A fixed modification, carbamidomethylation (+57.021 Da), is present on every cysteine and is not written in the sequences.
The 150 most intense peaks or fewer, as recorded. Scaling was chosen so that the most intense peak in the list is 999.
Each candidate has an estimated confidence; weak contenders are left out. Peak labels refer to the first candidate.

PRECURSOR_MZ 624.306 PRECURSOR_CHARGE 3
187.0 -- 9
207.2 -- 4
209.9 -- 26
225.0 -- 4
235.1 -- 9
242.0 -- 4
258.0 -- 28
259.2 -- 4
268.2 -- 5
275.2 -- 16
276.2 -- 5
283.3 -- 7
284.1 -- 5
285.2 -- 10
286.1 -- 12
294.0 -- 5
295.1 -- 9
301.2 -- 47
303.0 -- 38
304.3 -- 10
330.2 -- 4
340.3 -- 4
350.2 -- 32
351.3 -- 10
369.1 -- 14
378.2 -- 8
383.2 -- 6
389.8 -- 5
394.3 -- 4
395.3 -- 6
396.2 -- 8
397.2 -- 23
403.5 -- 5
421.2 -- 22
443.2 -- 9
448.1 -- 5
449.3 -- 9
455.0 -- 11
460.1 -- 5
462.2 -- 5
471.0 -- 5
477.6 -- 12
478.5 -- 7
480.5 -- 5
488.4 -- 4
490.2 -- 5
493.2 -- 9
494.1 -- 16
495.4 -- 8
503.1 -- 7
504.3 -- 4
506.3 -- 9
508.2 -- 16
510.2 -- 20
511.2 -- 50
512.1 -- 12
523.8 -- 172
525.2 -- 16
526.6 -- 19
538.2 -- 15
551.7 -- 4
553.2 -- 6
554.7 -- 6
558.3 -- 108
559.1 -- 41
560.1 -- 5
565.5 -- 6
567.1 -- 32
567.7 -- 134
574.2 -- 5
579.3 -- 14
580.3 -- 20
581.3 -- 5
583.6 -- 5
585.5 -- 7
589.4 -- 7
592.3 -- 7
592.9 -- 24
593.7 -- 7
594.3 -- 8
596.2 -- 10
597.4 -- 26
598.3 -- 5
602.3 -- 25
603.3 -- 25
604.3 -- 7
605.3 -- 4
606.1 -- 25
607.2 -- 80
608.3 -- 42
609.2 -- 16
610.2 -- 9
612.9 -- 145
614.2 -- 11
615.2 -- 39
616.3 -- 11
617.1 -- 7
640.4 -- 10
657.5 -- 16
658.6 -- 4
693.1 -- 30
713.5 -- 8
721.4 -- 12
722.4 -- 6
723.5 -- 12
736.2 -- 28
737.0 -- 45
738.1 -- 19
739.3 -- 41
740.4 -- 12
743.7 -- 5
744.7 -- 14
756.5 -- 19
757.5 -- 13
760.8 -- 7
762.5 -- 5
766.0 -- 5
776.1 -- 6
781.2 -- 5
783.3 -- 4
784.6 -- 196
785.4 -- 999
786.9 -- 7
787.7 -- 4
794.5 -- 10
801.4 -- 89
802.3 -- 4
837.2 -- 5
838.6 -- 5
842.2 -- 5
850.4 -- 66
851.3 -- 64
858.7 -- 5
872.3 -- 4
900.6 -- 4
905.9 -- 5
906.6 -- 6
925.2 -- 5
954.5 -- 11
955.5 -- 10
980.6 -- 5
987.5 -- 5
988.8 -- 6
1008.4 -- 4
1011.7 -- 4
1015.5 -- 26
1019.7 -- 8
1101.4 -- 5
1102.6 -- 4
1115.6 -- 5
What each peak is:
m/z 558.3: y10 2+
m/z 693.1: y13 2+ +GLV
m/z 785.4: y15 2+ +PS
m/z 523.8: y15 3+
m/z 850.4: y16 2+ +M
m/z 567.7: y16 3+
m/z 303.0: b3 +GNM
m/z 739.3: b8-NH3
m/z 740.4: b8-NH3 13C
First choice: GNMPSGLVPPEKADEMAK [0.99]
Mods: none
Monoisotopic mass: 1869.8965 Da
Intensity explained: 43%
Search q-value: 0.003
From protein: Cytochrome c550 (HNR31_000263, A0A7V9Z3U3)
Residues: 97-114
Taxon: Thermaerobacillus caldiproteolyticus
Measured neutral mass: 1869.896 Da

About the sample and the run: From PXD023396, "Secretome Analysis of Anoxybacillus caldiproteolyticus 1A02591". The sample analysed here came from Thermaerobacillus caldiproteolyticus. Recorded for this sample: strain: 1A02591; material: culture supernatant (secretome); medium: casein medium (0.3% casein, 0.2% yeast extract, artificial seawater, pH 7.5); time: 12 h growth at 55°C; extract: TCA/acetone precipitated proteins, trypsin digest; genome: JAEILW000000000. The proteins had been digested by trypsin. For these measurements the instrument was LTQ Orbitrap Elite and fragmentation was done by CID. MS2 resolution: low (0.5 m/z tolerance).